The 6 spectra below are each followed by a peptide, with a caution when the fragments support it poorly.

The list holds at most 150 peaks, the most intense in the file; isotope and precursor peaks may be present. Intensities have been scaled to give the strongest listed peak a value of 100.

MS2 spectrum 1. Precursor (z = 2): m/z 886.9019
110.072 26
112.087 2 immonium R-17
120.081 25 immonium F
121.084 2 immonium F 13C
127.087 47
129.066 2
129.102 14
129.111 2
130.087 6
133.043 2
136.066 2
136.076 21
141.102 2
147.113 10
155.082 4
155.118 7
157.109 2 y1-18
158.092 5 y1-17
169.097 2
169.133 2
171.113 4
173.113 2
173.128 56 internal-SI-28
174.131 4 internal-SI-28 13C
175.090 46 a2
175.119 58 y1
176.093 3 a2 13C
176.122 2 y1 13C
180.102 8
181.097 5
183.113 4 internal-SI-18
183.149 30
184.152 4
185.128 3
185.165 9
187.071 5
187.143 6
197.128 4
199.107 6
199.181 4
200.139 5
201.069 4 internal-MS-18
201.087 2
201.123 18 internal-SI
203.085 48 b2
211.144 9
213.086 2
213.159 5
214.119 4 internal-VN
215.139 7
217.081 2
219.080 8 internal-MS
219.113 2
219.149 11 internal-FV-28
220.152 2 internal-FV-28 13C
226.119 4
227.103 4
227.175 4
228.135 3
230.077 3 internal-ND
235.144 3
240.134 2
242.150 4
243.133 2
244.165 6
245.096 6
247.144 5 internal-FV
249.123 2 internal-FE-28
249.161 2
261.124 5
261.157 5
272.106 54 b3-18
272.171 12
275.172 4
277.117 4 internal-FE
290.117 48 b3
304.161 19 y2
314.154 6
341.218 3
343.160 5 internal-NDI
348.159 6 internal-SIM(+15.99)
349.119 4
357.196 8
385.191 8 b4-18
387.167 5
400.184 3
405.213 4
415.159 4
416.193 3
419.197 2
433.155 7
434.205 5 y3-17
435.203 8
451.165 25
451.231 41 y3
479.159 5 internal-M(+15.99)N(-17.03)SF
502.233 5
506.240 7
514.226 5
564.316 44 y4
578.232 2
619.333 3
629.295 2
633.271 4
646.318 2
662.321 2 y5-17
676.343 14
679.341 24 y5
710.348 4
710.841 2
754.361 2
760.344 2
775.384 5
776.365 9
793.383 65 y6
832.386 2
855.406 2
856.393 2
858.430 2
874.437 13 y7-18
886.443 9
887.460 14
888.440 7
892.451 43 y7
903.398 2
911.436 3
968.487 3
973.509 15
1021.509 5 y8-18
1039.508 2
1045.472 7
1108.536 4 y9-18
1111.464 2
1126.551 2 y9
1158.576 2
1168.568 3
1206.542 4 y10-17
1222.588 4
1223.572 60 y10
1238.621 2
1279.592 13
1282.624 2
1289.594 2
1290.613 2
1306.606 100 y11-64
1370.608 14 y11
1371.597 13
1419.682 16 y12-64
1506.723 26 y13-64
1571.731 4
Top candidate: AMSIM(+15.99)N(-17.03)SFVNDIFER (prob. 75%)

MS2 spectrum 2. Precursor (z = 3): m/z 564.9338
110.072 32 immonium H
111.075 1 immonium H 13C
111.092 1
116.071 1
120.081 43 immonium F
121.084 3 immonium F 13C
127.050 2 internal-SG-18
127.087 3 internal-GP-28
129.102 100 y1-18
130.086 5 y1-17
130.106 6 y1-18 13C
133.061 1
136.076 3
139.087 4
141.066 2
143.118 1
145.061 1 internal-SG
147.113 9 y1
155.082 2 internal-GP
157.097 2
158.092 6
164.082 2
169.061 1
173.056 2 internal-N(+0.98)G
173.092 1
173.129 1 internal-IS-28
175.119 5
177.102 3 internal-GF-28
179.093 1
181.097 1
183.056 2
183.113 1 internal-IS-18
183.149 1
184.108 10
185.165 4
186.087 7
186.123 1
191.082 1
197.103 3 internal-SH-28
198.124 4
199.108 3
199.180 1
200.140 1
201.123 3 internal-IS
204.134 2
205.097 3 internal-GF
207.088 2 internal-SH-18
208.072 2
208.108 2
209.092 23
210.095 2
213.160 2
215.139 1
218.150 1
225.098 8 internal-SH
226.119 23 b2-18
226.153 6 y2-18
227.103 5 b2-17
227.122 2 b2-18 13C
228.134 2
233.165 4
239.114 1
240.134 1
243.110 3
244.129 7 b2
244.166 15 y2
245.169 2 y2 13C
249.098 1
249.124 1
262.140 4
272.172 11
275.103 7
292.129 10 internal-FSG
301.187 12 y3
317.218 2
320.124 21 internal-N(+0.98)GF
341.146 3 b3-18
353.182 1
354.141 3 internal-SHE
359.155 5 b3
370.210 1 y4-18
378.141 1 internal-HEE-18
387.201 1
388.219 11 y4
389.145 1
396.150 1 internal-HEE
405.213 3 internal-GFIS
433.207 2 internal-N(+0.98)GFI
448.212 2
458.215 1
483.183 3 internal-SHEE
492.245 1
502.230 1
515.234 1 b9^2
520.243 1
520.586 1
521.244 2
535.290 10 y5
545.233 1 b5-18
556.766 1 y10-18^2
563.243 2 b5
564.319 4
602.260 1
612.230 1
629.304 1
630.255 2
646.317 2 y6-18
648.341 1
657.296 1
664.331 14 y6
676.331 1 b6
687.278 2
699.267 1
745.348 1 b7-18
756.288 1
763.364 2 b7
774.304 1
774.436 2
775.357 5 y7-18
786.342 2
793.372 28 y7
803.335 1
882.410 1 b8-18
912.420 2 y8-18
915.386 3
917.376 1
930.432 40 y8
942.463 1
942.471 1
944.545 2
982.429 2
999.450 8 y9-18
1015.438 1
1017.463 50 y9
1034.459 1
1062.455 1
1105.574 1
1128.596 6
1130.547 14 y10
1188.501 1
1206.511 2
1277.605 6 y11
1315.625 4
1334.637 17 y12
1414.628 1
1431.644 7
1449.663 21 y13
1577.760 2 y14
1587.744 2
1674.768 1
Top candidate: DKN(+0.98)GFISHEEFSGPK (prob. 99%)
Elemental formula: C75H109N19O26 | Calculated mass: 1691.7791 Da | Mass error: +0.3 ppm | Matched intensity: 74%

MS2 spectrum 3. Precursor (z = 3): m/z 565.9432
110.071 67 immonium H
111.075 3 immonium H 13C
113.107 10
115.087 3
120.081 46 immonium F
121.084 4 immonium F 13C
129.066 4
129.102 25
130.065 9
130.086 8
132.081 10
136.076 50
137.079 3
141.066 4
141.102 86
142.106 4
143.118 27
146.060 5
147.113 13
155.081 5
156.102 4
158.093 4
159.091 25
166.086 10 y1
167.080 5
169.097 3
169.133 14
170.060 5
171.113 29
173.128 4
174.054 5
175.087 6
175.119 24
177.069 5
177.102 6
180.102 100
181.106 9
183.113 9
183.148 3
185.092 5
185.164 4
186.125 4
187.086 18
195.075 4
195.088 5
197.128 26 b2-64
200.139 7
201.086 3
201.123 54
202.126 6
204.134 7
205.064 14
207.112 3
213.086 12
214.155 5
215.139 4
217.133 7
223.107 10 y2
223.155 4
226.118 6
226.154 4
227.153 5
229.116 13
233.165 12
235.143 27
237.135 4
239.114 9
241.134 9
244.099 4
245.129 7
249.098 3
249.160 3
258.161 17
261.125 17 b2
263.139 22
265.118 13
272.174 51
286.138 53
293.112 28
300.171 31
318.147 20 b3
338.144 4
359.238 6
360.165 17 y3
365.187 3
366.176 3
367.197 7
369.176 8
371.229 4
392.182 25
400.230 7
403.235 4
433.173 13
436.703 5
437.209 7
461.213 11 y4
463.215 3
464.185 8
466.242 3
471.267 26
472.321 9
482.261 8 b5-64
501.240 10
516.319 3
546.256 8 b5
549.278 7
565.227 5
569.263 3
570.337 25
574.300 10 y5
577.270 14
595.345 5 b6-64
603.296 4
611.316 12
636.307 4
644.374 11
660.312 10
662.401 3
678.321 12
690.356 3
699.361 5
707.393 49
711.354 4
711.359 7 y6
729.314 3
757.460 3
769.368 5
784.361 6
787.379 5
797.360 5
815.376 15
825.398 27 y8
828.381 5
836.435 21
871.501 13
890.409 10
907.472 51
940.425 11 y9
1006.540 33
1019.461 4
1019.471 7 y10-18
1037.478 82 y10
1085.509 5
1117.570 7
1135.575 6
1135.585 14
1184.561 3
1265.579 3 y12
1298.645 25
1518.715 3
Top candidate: IM(+15.99)GLDLPDGGHLTHGF (prob. 99%)
Elemental formula: C75H114N20O23S | Calculated mass: 1694.8086 Da | Mass error: -0.5 ppm | Matched intensity: 20%

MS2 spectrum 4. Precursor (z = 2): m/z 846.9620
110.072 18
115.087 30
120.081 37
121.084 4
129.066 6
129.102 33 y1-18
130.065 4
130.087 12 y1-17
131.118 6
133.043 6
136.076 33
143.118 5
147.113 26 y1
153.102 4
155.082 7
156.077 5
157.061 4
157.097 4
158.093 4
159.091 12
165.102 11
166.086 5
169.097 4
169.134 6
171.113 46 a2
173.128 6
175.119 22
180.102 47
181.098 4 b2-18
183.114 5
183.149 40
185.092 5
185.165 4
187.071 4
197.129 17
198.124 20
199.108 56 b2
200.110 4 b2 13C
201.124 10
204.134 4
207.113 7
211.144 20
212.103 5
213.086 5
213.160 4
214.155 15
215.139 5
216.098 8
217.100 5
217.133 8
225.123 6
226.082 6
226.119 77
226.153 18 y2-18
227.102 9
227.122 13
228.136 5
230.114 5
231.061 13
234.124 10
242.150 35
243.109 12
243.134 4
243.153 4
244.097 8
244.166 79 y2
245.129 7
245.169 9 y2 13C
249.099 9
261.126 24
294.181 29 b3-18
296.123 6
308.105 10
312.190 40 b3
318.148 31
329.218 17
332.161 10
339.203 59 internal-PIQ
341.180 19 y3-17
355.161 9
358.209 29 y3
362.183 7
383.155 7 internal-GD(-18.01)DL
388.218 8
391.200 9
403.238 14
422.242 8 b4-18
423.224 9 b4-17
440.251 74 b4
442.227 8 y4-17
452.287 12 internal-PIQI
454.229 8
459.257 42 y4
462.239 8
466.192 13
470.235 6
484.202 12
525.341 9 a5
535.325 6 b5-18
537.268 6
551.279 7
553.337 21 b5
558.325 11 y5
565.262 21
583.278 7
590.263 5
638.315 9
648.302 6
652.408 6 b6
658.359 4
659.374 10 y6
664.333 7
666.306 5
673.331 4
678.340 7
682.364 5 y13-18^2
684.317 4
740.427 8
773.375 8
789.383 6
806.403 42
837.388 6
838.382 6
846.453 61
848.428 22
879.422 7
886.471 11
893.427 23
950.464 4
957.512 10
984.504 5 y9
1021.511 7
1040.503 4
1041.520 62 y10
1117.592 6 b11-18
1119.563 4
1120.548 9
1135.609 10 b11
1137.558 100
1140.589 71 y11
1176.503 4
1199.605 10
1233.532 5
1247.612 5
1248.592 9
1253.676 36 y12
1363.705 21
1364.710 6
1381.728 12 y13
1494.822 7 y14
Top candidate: TPIQIVGD(-18.01)DLTVTNPK (prob. 45%); TPIQIVGDD(-18.01)LTVTNPK (prob. 45%)

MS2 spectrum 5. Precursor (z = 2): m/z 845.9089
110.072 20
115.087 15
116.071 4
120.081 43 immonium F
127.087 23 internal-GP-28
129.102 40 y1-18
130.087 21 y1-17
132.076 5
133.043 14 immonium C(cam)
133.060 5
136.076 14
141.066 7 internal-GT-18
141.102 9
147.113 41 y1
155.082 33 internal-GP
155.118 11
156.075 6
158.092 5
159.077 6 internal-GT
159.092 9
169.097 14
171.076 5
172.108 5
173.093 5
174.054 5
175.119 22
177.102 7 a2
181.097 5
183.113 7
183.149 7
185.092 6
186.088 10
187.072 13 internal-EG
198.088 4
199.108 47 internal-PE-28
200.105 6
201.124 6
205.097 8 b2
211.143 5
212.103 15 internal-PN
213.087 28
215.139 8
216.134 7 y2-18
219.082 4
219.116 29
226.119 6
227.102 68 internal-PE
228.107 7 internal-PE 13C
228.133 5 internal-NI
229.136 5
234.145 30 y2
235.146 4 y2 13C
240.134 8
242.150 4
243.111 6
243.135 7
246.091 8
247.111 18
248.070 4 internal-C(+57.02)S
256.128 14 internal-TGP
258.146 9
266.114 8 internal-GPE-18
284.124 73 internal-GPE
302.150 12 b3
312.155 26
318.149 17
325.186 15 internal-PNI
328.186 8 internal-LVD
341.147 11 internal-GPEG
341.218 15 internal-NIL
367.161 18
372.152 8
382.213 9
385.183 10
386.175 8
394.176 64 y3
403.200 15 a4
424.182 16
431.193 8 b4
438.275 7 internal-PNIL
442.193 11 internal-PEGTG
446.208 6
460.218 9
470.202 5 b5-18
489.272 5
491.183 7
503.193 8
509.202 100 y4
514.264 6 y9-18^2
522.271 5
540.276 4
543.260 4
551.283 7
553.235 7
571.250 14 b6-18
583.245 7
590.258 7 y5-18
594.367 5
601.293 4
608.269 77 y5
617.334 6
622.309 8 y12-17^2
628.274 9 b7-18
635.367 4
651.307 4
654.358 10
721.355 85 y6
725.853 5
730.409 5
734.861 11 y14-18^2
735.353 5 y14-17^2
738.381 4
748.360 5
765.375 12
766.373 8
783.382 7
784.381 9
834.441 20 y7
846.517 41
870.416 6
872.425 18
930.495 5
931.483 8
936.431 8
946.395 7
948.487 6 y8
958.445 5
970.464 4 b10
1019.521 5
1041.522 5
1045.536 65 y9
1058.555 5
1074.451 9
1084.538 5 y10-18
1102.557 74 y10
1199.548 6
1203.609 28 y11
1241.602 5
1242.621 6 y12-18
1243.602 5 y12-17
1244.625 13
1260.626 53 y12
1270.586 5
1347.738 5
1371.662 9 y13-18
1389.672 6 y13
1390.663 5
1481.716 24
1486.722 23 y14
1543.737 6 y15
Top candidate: FGPEGTGPNILVDC(+57.02)SK (prob. 99%)
Elemental formula: C73H115N19O25S | Calculated mass: 1689.8032 Da | Mass error: +0.0 ppm | Matched intensity: 62%

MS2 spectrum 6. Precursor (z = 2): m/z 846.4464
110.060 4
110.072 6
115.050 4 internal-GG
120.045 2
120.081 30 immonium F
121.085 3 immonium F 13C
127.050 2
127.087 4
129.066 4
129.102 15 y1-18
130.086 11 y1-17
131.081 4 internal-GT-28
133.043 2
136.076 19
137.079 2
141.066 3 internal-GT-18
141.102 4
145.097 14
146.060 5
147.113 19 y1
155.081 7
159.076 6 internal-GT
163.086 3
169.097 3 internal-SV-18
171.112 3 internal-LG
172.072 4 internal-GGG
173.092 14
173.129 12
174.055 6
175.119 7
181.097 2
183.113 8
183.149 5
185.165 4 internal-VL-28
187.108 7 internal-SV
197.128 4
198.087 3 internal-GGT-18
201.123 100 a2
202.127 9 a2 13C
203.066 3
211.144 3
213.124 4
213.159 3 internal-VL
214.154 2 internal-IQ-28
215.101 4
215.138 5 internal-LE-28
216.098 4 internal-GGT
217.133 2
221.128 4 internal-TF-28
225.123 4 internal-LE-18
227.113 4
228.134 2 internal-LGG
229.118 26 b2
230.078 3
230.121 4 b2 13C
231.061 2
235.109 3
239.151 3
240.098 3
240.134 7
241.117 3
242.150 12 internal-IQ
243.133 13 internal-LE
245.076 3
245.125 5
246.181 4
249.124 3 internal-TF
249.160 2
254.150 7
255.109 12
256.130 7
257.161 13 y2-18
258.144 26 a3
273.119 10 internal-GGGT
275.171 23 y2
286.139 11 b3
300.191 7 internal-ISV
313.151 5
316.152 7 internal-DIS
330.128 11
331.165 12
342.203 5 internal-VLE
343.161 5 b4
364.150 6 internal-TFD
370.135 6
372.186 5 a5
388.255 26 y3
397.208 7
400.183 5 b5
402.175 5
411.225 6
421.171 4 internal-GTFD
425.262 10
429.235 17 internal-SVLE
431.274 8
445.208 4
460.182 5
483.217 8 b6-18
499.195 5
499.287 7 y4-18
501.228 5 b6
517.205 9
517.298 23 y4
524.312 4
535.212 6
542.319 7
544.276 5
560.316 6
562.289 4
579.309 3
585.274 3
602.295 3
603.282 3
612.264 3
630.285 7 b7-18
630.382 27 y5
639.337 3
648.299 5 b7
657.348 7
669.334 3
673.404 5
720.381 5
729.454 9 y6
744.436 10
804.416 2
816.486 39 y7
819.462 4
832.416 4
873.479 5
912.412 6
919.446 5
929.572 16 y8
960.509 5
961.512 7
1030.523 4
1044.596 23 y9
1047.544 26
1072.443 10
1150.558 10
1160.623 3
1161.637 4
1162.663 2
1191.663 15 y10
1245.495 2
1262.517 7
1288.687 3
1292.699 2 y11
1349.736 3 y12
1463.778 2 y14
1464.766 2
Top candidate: DLGGGTFDISVLEIQK (prob. 99%)
Elemental formula: C75H122N18O26 | Calculated mass: 1690.8778 Da | Mass error: +0.3 ppm | Matched intensity: 57%

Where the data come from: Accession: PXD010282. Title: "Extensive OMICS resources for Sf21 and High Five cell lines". Species in the dataset: Spodoptera frugiperda and Trichoplusia ni. The protease used was trypsin. Charge deconvolution was applied to those fragments whose charge was readable.